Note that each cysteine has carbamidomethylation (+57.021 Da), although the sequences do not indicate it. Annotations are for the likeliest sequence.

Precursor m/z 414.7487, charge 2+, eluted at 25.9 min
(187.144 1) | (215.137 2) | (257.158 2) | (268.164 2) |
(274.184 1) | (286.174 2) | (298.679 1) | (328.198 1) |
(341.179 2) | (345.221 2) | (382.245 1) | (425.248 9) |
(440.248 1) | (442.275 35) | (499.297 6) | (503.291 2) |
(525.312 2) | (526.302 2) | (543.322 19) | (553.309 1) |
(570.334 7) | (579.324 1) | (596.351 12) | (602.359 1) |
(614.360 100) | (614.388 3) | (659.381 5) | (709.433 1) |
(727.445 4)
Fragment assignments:
y2 +VR: 274.184
y3 +A: 345.221
y4 +P: 442.275
y5 +T: 543.322
y6 +A: 614.360
y7 +L: 727.445
b2 +TL: 215.137
b3 +A: 286.174
y2-NH3: 257.158
y3-NH3: 328.198
y4-NH3: 425.248
y5-H2O: 525.312
y5-NH3: 526.302
y6-H2O: 596.351
y6-H2O(2+): 298.679
y7-H2O: 709.433
b3-H2O: 268.164
a2: 187.144
int ATPA: 341.179
Suggested sequence: TLATPAVR
Reliability: high, 99%
Modifications: none
Formula: C36H65N11O11
Monoisotopic mass: 827.4865 Da
Explained intensity: 88%
Bond coverage: 6 of 7
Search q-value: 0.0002
Protein: Lipoamide acyltransferase component of branched-chain alpha-keto acid dehydrogenase complex, mitochondrial (DBT, P11182)
Position in protein: 171-178
Protein's organism: Homo sapiens

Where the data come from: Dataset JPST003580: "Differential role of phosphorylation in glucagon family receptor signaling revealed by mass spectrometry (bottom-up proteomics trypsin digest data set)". Origin (species): Homo sapiens. Conditions of this sample: strain: FreeStyle 293-F; material: cells; treatment: biotinylated GCGR agonist; dose: 1 µM; time: 10 min. Cleavage enzyme: trypsin.